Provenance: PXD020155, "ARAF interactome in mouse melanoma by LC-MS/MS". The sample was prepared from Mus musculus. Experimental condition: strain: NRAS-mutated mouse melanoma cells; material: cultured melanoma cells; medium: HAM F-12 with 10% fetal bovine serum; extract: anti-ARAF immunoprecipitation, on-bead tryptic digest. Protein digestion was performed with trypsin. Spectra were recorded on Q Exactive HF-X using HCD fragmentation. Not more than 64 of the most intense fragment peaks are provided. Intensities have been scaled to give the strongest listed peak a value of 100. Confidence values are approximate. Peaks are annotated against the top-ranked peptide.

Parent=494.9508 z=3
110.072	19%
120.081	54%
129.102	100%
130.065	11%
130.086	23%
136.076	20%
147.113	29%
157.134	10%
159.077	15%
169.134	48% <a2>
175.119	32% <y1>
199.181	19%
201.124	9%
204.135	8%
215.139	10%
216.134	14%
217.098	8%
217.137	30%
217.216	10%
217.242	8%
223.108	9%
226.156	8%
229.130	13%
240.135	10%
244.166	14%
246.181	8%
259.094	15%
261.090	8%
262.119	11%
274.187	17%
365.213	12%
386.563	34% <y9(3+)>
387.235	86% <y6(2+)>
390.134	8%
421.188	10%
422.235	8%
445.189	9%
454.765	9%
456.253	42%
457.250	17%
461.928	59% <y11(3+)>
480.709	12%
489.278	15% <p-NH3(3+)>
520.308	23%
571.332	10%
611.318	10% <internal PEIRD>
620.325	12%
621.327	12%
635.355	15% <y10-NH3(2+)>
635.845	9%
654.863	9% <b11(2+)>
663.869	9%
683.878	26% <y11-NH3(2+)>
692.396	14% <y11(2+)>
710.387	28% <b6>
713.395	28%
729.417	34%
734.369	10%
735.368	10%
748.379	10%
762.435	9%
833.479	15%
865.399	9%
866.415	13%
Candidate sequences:
1) VPEIRDVTRIER, probability 85%
2) something unlisted, probability 15%
Mods: none
Elemental formula: C63H111N21O20
Matched intensity: 31%
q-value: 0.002
Source protein: RuvB-like 2 (Ruvbl2, Q9WTM5)
Location: 10-21
Taxon: Mus musculus